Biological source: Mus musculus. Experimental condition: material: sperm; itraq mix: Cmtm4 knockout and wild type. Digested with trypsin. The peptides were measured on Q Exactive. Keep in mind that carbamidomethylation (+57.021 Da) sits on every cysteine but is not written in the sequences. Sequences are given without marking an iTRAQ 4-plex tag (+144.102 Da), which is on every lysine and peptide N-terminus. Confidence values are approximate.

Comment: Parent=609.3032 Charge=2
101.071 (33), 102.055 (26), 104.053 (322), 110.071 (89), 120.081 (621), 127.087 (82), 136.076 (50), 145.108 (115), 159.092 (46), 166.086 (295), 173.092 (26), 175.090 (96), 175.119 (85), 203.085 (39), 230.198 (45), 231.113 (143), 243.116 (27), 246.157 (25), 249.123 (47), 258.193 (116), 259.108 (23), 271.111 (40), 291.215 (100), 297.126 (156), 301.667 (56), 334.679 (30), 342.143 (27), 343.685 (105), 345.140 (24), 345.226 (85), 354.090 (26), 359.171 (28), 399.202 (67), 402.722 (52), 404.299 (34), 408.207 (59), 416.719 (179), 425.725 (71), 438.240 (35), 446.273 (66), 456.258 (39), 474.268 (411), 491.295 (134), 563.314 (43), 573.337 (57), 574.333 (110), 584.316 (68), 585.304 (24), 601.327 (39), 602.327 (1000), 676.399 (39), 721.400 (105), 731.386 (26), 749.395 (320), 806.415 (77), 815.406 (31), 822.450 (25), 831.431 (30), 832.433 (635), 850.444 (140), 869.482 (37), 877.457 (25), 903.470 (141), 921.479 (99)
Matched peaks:
166.086 → y1 +F
297.126 → y2 +M
258.193 → b1 +I
345.226 → b2 +S
474.268 → b3 +E
602.327 → b4 +Q
749.395 → b5 +F
850.444 → b6 +T
921.479 → b7 +A
456.258 → b3-18
584.316 → b4-18
585.304 → b4-17
731.386 → b5-18
832.433 → b6-18
903.470 → b7-18
230.198 → a1
446.273 → a3
574.333 → a4
721.400 → a5
822.450 → a6
173.092 → int. TA
175.090 → int. AM-28
203.085 → int. AM
231.113 → int. FT-18
249.123 → int. FT
345.140 → int. SEQ
101.071 → imm Q
102.055 → imm E
104.053 → imm M
120.081 → imm F
145.108 → tag ion
Best candidate: ISEQFTAMF
Assignment confidence: high, 99%
Elemental formula: C53[13C]3H84N11[15N]O16S
Calculated mass: 1216.5920 Da
Bonds covered: 8 of 8
Observed mass: 1216.592 Da
Order not shown by the fragments: none